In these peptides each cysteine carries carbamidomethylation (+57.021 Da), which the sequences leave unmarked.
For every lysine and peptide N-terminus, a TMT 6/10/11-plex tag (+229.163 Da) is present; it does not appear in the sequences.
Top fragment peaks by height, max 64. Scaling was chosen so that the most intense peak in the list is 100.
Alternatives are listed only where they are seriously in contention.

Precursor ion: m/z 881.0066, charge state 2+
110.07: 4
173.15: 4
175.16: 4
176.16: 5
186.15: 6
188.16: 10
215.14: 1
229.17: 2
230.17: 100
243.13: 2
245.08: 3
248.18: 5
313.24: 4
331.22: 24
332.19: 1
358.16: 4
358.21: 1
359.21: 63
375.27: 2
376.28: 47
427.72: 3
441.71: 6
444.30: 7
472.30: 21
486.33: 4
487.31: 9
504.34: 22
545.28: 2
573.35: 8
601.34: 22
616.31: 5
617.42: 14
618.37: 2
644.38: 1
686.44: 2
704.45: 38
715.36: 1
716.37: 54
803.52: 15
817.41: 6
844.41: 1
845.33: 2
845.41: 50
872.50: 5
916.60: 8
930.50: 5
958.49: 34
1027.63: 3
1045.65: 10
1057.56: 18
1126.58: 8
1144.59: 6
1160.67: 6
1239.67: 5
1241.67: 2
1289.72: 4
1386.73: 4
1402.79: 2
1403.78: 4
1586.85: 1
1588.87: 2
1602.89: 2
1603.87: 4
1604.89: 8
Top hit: Q[Deamidated]LEDELVSLQK, 0.99
Modifications: deamidation on Q1 | Monoisotopic mass: 1759.9973 Da | Intensity explained: 86% | Cleavages seen: 10 of 10 | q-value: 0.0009 | From protein: Tropomyosin alpha-1 chain (Tpm1, P58771) | Precursor neutral mass: 1759.999 Da | Residues whose order the peaks leave open: none
Marked peaks:
- 376.28: y1
- 504.34: y2
- 617.42: y3
- 704.45: y4
- 803.52: y5
- 916.60: y6
- 1045.65: y7
- 1160.67: y8
- 1289.72: y9
- 1402.79: y10
- 359.21: b1
- 472.30: b2
- 601.34: b3
- 716.37: b4
- 845.41: b5
- 958.49: b6
- 1057.56: b7
- 1144.59: b8
- 486.33: y2-H2O
- 487.31: y2-NH3
- 686.44: y4-H2O
- 1027.63: y7-H2O
- 1126.58: b8-H2O
- 1239.67: b9-H2O
- 331.22: a1
- 444.30: a2
- 573.35: a3
- 817.41: a5
- 930.50: a6
- 215.14: internal LE-CO
- 243.13: internal LE
- 245.08: internal ED
- 358.16: internal LED
- 230.17: cleaved tag

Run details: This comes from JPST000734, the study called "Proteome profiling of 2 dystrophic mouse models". Sample from Mus musculus. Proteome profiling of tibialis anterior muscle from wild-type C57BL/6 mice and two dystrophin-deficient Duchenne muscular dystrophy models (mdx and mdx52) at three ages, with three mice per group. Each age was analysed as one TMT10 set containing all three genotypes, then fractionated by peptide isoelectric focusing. Recorded for this sample: strain: C57BL/6 background; material: tibialis anterior muscle; health: mixed: healthy and Duchenne muscular dystrophy models; multiplexed genotypes: wild type, mdx, mdx52 (3 mice each); fraction: IEF fraction 17. Digestion was done with trypsin. Setup: Q Exactive, HCD.